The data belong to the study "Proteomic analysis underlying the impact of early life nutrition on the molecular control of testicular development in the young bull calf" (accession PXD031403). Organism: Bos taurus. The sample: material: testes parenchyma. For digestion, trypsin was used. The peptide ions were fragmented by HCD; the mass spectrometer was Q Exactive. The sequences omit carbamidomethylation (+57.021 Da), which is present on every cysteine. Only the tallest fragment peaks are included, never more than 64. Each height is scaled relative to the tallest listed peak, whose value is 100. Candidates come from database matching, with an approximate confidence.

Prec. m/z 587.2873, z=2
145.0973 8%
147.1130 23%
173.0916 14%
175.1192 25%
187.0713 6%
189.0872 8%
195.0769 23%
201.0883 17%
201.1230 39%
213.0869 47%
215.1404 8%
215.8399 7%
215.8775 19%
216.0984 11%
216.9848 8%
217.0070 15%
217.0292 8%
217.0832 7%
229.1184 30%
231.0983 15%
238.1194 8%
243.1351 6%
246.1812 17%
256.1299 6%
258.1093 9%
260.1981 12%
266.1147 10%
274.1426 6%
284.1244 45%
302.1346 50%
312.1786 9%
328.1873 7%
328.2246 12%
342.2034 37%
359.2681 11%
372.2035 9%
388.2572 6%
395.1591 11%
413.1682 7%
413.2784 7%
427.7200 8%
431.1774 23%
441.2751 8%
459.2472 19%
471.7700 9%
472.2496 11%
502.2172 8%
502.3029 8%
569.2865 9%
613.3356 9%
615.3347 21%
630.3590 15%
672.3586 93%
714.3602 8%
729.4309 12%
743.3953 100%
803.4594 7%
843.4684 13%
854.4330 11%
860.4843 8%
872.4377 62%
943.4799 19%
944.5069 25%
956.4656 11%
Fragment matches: int(TA-CO) = 145.10 | int(TA) = 173.09 | y1 = 175.12 | int(AE) = 201.09 | b2-H2O = 213.09 | b2 = 231.10 | int(EAG) = 258.11 | a3 = 274.14 | b3-H2O = 284.12 | b3 = 302.13 | y2 = 312.18 | y7^2 = 372.20 | b4-H2O = 413.17 | y8-H2O^2 = 427.72 | b4 = 431.18 | y3 = 459.25 | b5 = 502.22 | y5 = 615.33 | y6 = 672.36 | y7 = 743.40 | y8-H2O = 854.43 | y8 = 872.44 | y9 = 943.48
Best match: (+42.01)-STAEAGGVFHR 99%
Mods: acetylation on the N-terminus
Monoisotopic mass: 1172.5574 Da
Share of listed intensity explained: 55%
Bond coverage: 8 of 10
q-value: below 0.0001
From protein: Serine/threonine-protein phosphatase CPPED1 (CPPED1, Q58DC0)
Protein positions: 2-12
Measured neutral mass: 1172.560 Da
Order not shown by the fragments: S1-T2, G7-V8